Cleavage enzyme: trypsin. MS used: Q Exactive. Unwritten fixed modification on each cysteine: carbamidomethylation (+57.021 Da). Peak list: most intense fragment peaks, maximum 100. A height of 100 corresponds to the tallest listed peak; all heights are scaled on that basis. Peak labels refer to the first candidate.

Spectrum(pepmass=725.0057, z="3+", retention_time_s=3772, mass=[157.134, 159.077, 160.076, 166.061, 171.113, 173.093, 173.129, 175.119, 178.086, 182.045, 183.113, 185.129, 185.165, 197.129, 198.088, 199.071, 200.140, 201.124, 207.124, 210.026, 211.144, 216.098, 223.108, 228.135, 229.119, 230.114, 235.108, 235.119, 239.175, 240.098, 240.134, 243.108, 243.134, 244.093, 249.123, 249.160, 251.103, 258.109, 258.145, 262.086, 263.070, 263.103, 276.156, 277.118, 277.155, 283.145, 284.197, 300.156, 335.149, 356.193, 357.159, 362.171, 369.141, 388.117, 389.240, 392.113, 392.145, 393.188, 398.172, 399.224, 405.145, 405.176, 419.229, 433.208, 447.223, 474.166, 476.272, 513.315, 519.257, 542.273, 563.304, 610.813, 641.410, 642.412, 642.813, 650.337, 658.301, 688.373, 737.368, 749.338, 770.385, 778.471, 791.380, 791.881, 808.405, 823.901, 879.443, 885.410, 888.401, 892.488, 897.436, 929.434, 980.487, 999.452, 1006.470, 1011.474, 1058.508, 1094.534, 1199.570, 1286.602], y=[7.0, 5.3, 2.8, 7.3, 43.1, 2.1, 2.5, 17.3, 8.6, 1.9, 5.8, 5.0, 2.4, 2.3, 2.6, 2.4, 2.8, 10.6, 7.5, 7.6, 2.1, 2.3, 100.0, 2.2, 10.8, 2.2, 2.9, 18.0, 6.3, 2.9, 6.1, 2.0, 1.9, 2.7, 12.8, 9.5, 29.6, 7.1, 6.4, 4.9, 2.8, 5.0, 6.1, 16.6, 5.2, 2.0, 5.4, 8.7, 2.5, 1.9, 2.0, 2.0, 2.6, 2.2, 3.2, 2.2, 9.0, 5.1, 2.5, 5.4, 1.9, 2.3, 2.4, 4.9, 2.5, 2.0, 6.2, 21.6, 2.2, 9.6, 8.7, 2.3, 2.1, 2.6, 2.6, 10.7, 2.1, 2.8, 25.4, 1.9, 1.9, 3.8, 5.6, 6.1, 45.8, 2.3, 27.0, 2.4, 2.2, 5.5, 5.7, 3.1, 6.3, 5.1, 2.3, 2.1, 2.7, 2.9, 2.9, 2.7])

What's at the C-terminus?
Lysine (K)

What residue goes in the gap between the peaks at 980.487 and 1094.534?
Gap 114.047: asparagine (N), residue mass 114.043.

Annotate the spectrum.
276.156 → y2 +EK
389.240 → y3 +L
476.272 → y4 +S
563.304 → y5 +S
650.337 → y6 +S
737.368 → y7 +S
808.405 → y8 +A
879.443 → y9 +A
980.487 → y10 +T
1094.534 → y11 +N
171.113 → b2 +VA
284.197 → b3 +L
399.224 → b4 +D
258.145 → y2-H2O
791.380 → y8-NH3
230.114 → internal AAS
300.156 → internal ALD
392.145 → internal DFE
405.145 → internal QEM[+15.9949]
405.176 → internal FEQ
447.223 → internal ALDF

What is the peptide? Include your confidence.
VALDFEQEM[+15.9949]NTAASSSSLEK
P(correct): 99%

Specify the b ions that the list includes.
b2, b3 and b4.